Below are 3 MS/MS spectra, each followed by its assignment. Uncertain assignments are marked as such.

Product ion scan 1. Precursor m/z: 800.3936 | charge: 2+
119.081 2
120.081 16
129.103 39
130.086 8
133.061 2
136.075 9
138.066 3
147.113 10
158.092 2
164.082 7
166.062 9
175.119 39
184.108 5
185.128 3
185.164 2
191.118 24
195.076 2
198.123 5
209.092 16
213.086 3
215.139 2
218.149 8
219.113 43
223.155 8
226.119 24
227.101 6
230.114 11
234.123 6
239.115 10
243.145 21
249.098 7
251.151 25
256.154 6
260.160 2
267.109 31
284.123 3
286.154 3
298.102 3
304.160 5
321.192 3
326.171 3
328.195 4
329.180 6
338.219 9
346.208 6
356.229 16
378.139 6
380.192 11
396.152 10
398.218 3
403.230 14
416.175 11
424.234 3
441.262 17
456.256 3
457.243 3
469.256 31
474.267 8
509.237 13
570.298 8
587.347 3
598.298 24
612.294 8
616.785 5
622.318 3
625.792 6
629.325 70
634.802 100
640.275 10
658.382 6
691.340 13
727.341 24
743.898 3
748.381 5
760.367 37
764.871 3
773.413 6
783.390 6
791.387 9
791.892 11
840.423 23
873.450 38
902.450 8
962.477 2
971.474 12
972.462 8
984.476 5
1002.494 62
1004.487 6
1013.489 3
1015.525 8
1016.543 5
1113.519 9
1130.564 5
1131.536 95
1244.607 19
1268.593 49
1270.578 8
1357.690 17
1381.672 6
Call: AFIHEELMPEVER
Probability: 0.99
Next best: none close
Share of listed intensity explained: 70%; Protein match: Esterase (MXAN_6056, Q1CZI2); Order not shown by the fragments: P9-E10
Annotation: y10(2+) at 634.802, y9 at 1131.536, y5 at 629.325, y8 at 1002.494, y10 at 1268.593, b2 at 219.113, y1 at 175.119, y7 at 873.450, y6 at 760.367, b4 at 469.256, internal HE at 267.109, internal IH at 251.151, b6 at 727.341, b5 at 598.298, a2 at 191.118, b7 at 840.423, a4 at 441.262, internal PE-18 at 209.092, Imm-F at 120.081, y3 at 403.230, y11(2+) at 691.340, internal IHEE at 509.237, b8 at 971.474, prec-18(2+)+i at 791.892, internal IHE at 380.192, internal HE-28 at 239.115, internal HEE at 396.152, prec-18(2+) at 791.387, y9-18 at 1113.519, internal IH-28 at 223.155, y5-17 at 612.294, internal HE-18 at 249.098, y11 at 1381.672, internal HEE-18 at 378.139, internal PE at 227.101, y10-18(2+) at 625.792, y8-18 at 984.476, y2 at 304.160, y2-18 at 286.154, internal FIH at 398.218, internal PEV at 326.171, y12(2+) at 764.871, y1-17 at 158.092
Likely also present: NKLNDLEDALQQAK, charge 2, m/z 800.42; its peaks: y1 at 147.113, y2 at 218.149, b2 at 243.145, y3 at 346.208, b3 at 356.229, y4 at 474.267, y5 at 587.347, y7 at 773.413, b9 at 1013.489, y10 at 1130.564, y11 at 1244.607, y12 at 1357.690

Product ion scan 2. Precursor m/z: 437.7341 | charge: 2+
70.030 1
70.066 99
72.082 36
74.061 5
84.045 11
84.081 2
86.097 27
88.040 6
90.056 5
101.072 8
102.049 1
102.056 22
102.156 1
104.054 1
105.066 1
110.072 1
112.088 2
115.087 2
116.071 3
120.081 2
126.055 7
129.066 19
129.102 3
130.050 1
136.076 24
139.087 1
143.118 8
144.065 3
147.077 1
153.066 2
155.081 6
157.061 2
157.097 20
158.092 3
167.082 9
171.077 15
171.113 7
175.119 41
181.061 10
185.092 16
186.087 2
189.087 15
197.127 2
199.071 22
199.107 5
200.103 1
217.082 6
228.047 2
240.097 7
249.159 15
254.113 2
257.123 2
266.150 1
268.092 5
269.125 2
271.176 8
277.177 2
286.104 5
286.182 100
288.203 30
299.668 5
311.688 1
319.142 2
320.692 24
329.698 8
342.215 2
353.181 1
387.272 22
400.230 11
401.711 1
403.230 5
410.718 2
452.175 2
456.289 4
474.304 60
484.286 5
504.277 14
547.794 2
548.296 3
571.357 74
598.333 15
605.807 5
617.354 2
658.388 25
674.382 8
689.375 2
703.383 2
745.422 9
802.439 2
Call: ESSPSVLR
Probability: 0.99
Next best: none close
Share of listed intensity explained: 71%; Protein match: Esterase (MXAN_6056, Q1CZI2); Order not shown by the fragments: none
Annotation: y5(2+) at 286.182, Imm-P at 70.066, y5 at 571.357, y4 at 474.304, y1 at 175.119, Imm-V at 72.082, y2 at 288.203, Imm-L/I at 86.097, y6 at 658.388, y6-18(2+) at 320.692, b2-18 at 199.071, y3 at 387.272, a1 at 102.056, internal SP-28 at 157.097, internal SP at 185.092, a2 at 189.087, Imm-E-18 at 84.045, y7 at 745.422, internal SP-18 at 167.082, y6(2+) at 329.698, y2-17 at 271.176, b2 at 217.082, b3-18 at 286.104, y4-18 at 456.289, y1-17 at 158.092, y5-18(2+) at 277.177, Imm-R-17 at 112.088

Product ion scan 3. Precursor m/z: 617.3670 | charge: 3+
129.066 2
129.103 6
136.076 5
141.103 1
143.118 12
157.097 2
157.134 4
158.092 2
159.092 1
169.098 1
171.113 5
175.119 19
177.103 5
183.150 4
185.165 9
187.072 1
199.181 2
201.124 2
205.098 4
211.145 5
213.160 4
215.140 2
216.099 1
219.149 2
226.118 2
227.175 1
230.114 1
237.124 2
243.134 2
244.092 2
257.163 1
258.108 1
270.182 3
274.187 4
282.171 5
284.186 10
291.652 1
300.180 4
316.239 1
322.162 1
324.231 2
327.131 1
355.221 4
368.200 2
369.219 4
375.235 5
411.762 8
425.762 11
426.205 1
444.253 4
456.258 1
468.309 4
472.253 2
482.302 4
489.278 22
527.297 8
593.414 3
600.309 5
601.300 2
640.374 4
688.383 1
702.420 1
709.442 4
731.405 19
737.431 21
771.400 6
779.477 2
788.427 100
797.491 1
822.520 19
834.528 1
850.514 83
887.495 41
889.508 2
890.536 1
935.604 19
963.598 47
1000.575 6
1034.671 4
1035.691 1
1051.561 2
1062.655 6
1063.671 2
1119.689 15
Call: AGELRPLIIVGIENTVR
Probability: 0.70
Next best: AGELRPLILVGIENTVR, 0.30
Mass alone cannot separate the I and L versions.
Annotation, taking the likeliest candidate: y7 at 788.427, b8 at 850.514, b9 at 963.598, y8 at 887.495, y4 at 489.278, b7 at 737.431, a9 at 935.604, y6 at 731.405, a8 at 822.520, y1 at 175.119, b11 at 1119.689, internal GI-28 at 143.118, b8(2+) at 425.762, internal IV-28 at 185.165, b5 at 527.297, internal VG-28 at 129.103, y7-17 at 771.400, y9 at 1000.575, internal PL at 211.145, internal GI at 171.113, y5-18 at 600.309, y3 at 375.235, b7(2+) at 369.219, b9(2+) at 482.302, internal PL-28 at 183.150, internal IV at 213.160, y2 at 274.187, y8(2+) at 444.253, internal IVG at 270.182, b2 at 129.066, internal EL at 243.134, internal PLI at 324.231, y4-17 at 472.253, y5-17 at 601.300, internal EL-28 at 215.140, internal LI-28 at 199.181, y1-17 at 158.092, internal TV at 201.124, internal EN at 244.092, internal VG at 157.097, internal NT at 216.099, a3 at 230.114, internal GE at 187.072, internal LI at 227.175, b3 at 258.108, internal GELR at 456.258, y2-17 at 257.163

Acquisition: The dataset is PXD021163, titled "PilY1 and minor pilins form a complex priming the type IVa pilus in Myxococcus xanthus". The sample was prepared from Myxococcus xanthus DK 1622. Digestion of the proteins employed trypsin. Source instrument: Q Exactive.